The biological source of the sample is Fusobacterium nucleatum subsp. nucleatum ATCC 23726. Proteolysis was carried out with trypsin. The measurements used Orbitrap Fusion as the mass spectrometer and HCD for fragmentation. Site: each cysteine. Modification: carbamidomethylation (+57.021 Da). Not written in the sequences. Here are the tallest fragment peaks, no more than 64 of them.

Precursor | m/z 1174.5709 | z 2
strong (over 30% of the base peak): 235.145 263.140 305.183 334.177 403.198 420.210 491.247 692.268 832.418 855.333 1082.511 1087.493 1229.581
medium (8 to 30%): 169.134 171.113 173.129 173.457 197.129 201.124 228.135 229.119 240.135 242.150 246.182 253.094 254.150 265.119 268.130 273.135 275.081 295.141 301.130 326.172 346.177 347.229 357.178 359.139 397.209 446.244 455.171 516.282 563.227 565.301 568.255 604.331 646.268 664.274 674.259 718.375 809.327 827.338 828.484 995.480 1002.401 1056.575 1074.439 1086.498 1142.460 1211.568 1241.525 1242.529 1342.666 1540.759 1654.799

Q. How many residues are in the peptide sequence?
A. It has 22 residues.

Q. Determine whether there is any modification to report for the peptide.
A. Yes. To be listed: deamidation on N19.

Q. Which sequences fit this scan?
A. YVASICGGPTIFSYNNLAN[+0.9840]GTK
Estimated confidence: 0.99

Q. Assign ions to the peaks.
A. 305.183 is y3, 420.210 is y4, 491.247 is y5, 604.331 is y6, 718.375 is y7, 832.418 is y8, 995.480 is y9, 1082.511 is y10, 1229.581 is y11, 1342.666 is y12, 1540.759 is y14, 1654.799 is y16, 263.140 is b2, 334.177 is b3, 1211.568 is y11-H2O, 403.198 is b4-H2O, 516.282 is b5-H2O, 235.145 is a2, 171.113 is int VA, 173.129 is int SI-CO, 201.124 is int SI, 228.135 is int NL, 275.081 is int CGG, 357.178 is int LAN[+0.9840]G

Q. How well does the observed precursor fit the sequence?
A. The expected m/z is 1174.5650, making the error +5.0 ppm.

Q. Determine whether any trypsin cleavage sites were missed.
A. No missed sites.